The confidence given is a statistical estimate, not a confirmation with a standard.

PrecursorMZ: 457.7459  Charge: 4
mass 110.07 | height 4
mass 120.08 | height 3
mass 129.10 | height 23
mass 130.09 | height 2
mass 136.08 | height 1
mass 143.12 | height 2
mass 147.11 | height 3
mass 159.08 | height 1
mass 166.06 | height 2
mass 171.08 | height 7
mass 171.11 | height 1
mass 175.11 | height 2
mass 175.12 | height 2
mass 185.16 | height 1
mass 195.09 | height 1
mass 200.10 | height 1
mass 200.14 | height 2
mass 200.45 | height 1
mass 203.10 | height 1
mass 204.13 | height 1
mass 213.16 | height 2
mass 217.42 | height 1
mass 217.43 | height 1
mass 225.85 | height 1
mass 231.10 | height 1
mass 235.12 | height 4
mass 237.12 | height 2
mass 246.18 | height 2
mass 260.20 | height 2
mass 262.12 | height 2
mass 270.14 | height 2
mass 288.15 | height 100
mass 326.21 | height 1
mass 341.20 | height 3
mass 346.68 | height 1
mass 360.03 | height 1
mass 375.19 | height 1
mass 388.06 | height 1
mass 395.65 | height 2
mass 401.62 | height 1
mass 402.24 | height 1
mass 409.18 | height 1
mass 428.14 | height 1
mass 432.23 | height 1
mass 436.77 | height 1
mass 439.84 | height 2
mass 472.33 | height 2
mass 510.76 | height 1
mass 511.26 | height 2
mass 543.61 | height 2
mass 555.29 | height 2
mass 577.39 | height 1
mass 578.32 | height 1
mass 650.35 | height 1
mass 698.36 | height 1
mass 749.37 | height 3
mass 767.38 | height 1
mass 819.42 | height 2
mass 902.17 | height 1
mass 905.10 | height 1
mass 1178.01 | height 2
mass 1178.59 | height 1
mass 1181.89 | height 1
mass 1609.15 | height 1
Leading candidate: AKPHFNIGTIGHVDHGK [very high]
Calculated monoisotopic mass: 1826.9540 Da; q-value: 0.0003; Species: Phaffia rhodozyma; Neutral mass: 1826.954 Da; Residues whose order the peaks leave open: A1-K2, H4-I7, G8-T9, V13-D14
What each peak is: 288.15: y(8)(3+), 129.10: y(1)-18, 235.12: PH internal, 110.07: H immonium, 147.11: y(1), 120.08: F immonium, 341.20: y(3), 749.37: y(7), 130.09: y(1)-17, 511.26: y(14)(3+), 262.12: FN internal, 200.14: b(2), 555.29: y(5), 543.61: y(15)(3+), 143.12: IG-28 internal, 171.11: IG internal, 159.08: GT internal, 510.76: y(10)(2+), 375.19: y(7)(2+), 409.18: GHVD internal, 204.13: y(2), 346.68: y(6)(2+), 195.09: GH internal

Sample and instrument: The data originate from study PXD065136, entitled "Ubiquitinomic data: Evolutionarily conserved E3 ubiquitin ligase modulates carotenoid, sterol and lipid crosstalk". The sample comes from Phaffia rhodozyma. Sample details: strain: CBS 6938; material: cells; time: 12 h culture; extract: K-ε-GG ubiquitin remnant peptide enrichment. The protease here was trypsin. Instrument and fragmentation method: Q Exactive HF-X, HCD.